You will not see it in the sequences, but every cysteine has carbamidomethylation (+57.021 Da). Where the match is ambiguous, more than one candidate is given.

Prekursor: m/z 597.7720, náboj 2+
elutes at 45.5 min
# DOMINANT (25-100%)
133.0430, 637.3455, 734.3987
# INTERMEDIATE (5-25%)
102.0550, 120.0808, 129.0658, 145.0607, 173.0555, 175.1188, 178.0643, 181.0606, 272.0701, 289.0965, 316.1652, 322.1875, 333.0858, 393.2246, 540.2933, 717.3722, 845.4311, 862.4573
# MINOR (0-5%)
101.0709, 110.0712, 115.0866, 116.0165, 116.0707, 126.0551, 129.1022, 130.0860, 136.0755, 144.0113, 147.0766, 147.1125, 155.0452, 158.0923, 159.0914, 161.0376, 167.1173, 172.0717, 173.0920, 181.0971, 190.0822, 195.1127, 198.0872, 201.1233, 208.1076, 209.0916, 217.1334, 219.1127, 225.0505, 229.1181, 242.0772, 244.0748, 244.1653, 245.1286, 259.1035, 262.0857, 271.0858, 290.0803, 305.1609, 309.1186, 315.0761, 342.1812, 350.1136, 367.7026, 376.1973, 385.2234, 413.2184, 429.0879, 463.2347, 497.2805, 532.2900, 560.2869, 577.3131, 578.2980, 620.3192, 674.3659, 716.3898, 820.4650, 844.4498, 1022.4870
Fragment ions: {"y1": 175.1188, "y2": 322.1875, "y3": 393.2246, "y4": 540.2933, "y5": 637.3455, "y6": 734.3987, "y6^2": 367.7026, "y7": 862.4573, "y8": 1022.4870, "b1": 173.0555, "b2": 333.0858, "y1-NH3": 158.0923, "y2-NH3": 305.1609, "y3-NH3": 376.1973, "y5-NH3": 620.3192, "y6-NH3": 717.3722, "y7-NH3": 845.4311, "b2-H2O": 315.0761, "a1": 145.0607, "int. PP-CO": 167.1173, "int. PP": 195.1127, "int. PF-CO": 217.1334, "int. FA": 219.1127, "int. PF": 245.1286, "int. CQ": 289.0965, "int. PFA": 316.1652, "int. PPF": 342.1812, "int. PPFA": 413.2184, "int. PFAF": 463.2347, "int. PPFAF": 560.2869, "Imm-Q": 101.0709, "Imm-E": 102.0550, "Imm-F": 120.0808, "Imm-C(cam)": 133.0430}
Candidate: (+43.01)-ECQPPFAFR - 99%
Molecular formula: C53H75N15O15S
Calculated monoisotopic mass: 1193.5288 Da
Precursor mass error: +0.6 ppm
Share of listed intensity explained: 71%
Backbone bonds with an ion: 8 of 8
Protein match: Integrin beta-2 (ITGB2, P05107)
Taxon: Homo sapiens
Residues whose order the peaks leave open: none

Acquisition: This sample is of Homo sapiens origin. The sample: clinical group: histologically normal; time: adult; material: CD4+ T cells; extract: basic reversed-phase peptide fractionation; method: basic reversed-phase fractionation, LTQ Orbitrap Velos; fraction: 08. Proteolysis: trypsin. Note that fragmentation was by HCD.